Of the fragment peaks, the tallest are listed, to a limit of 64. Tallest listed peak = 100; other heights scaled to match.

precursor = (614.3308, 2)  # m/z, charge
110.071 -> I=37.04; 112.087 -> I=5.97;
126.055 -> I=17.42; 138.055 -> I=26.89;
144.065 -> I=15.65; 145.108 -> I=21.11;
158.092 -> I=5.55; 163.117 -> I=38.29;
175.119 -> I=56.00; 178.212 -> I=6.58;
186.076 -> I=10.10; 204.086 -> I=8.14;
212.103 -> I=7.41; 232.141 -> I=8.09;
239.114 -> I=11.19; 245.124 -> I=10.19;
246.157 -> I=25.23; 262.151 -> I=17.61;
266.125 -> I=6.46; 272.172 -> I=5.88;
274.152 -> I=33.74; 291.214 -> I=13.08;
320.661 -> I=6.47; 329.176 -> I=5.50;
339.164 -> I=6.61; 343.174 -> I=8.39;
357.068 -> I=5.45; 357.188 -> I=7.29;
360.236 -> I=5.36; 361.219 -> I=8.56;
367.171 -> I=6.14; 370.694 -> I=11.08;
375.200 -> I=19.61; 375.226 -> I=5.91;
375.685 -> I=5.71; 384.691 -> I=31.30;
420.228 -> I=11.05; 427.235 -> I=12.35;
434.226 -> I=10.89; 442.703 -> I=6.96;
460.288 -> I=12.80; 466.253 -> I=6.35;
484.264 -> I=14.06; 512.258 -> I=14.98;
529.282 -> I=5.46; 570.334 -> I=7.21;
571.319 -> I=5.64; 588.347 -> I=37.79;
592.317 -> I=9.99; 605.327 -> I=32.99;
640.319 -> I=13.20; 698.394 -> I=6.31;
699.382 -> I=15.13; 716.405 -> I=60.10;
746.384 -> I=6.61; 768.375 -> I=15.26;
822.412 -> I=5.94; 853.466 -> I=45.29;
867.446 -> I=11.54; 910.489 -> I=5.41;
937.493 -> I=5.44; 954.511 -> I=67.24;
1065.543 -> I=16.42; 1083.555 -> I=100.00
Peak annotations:
954.511 y8
716.405 y6
175.119 y1
853.466 y7
588.347 y5
110.071 immonium H
274.152 b1
605.327 precursor-18^2
384.691 b5^2
246.157 a1
145.108 cleaved tag
375.200 b2
262.151 y2
768.375 b5
699.382 y6-17
512.258 b3
484.264 a3
640.319 b4
460.288 y4
427.235 y7^2
867.446 b6
239.114 int TH
434.226 b6^2
245.124 y2-17
361.219 y3
357.188 b2-18
570.334 y5-18
320.661 b4^2
266.125 int HQ
698.394 y6-18
367.171 int THQ
112.087 immonium R-17
375.685 b5-18^2
571.319 y5-17
158.092 y1-17
937.493 y8-17
Potential peptides:
1. [iTRAQ4plex]-ETHQQVVSR - very strong
Formula: C48[13C]3H86N17[15N]O17 | Calculated monoisotopic mass: 1226.6489 Da | Precursor mass error: -1.5 ppm | Intensity explained: 65% | Order not fixed by the main ion series: none

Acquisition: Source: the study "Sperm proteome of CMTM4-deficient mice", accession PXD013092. Taxonomy: Mus musculus. Experimental condition: material: sperm; itraq mix: Cmtm4 knockout and wild type. Proteins were proteolysed with trypsin. The mass spectrometer used for acquisition was Q Exactive.